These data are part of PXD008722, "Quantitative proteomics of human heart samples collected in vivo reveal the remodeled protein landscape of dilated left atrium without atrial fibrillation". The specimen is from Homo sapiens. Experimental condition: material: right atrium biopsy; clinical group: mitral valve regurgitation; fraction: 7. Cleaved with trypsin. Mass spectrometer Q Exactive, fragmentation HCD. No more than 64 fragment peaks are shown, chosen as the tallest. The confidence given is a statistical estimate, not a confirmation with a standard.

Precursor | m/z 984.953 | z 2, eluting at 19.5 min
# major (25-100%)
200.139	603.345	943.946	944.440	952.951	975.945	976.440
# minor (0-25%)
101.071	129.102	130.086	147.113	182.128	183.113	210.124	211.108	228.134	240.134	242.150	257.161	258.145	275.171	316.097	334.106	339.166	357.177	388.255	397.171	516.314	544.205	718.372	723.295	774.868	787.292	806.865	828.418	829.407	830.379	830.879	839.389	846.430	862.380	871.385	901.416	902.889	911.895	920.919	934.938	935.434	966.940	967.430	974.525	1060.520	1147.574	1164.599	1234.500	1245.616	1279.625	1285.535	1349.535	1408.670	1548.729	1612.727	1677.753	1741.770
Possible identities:
- QVEGM(+15.99)EDW(+3.99)KQDSQLQK (prob. 90%)
Chemical formula: C81H129N23O32S | Explained intensity: 75% | Bond coverage: 14 of 15 | Protein's organism: Homo sapiens | Order not fixed by the main ion series: G4-M5
Peak annotations: 101.071 a1 | 129.102 y1-H2O | 130.086 y1-NH3 | 147.113 y1 | 200.139 a2 | 210.124 b2-H2O | 211.108 b2-NH3 | 228.134 b2 | 242.150 internal-QL | 257.161 y2-H2O | 258.145 y2-NH3 | 275.171 y2 | 316.097 internal-EGM(+15.99)-H2O | 334.106 internal-EGM(+15.99) | 339.166 b3-H2O | 357.177 b3 | 388.255 y3 | 397.171 b4-NH3 | 516.314 y4 | 544.205 b5-NH3 | 603.345 y5 | 718.372 y6 | 774.868 y13-CH4SO++ | 787.292 b7-H2O | 806.865 y13++ | 828.418 y7-H2O | 829.407 y7-NH3 | 839.389 y14-CH4SO++ | 846.430 y7 | 862.380 y14-H2O++ | 871.385 y14++ | 902.889 b15-H2O++ | 911.895 b15++ | 920.919 y15++ | 952.951 prec-CH4SO++ | 974.525 y8 | 975.945 prec-H2O++ | 976.440 prec-NH3++ | 1147.574 y9-NH3 | 1164.599 y9 | 1234.500 b10-NH3 | 1279.625 y10 | 1349.535 b11-NH3 | 1408.670 y11 | 1548.729 y13-CH4SO | 1612.727 y13 | 1741.770 y14